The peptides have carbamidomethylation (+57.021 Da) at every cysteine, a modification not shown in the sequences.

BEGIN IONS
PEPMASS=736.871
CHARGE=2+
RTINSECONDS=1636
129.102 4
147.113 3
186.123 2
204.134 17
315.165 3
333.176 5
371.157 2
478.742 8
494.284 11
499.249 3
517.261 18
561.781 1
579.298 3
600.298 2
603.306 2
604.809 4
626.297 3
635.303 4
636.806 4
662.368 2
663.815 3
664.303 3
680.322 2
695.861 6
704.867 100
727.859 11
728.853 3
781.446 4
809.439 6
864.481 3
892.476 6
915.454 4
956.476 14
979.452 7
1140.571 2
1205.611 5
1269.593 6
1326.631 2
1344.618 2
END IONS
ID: LSHRPAFM[Oxidation]PSEGK
Probability correct: 99%
Other candidates: none
PTMs: oxidation on M8; Formula: C64H101N19O19S; Calculated mass: 1471.7242 Da; Bonds covered: 9 of 12; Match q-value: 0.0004; Protein match: Alpha-actinin-3 (Actn3, O88990); Taxon: Mus musculus; Measured neutral mass: 1471.727 Da; Residues the ladder does not order: H3-R4, P5-A6, P9-S10
Assignments:
mz,ion
704.87,parent-CH4SO(2+)
517.26,y5
204.13,y2
956.48,b8
727.86,parent-H2O(2+)
494.28,b4
478.74,b8(2+)
979.45,y9
809.44,b7
892.48,b8-CH4SO
1269.59,b11
1205.61,b11-CH4SO
333.18,y3
636.81,y11(2+)
129.10,y1-H2O
781.45,a7
604.81,y11-CH4SO(2+)
635.30,b11(2+)
915.45,y9-CH4SO
664.30,y6
147.11,y1
626.30,b11-H2O(2+)
499.25,y5-H2O
315.17,y3-H2O
663.82,b12(2+)
600.30,y6-CH4SO
186.12,y2-H2O
371.16,int PSEG
680.32,y12(2+)
1326.63,b12
662.37,b6
1140.57,b10
561.78,b10-H2O(2+)

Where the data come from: The sample was obtained from Mus musculus. The study asks how plakoglobin, the dystrophin glycoprotein complex and the insulin receptor form a signaling assembly that controls mouse skeletal muscle size. Plakoglobin-containing protein complexes from mouse muscle were purified by chromatography (gel filtration, anion exchange or 6His-plakoglobin pull-down), separated by SDS-PAGE and identified by mass spectrometry. Recorded for this sample: extract: anion exchange (Resource Q) protein complex fraction, SDS-PAGE lane in-gel digest. Digestion enzyme: trypsin. How were the spectra acquired? On Q Exactive, using HCD.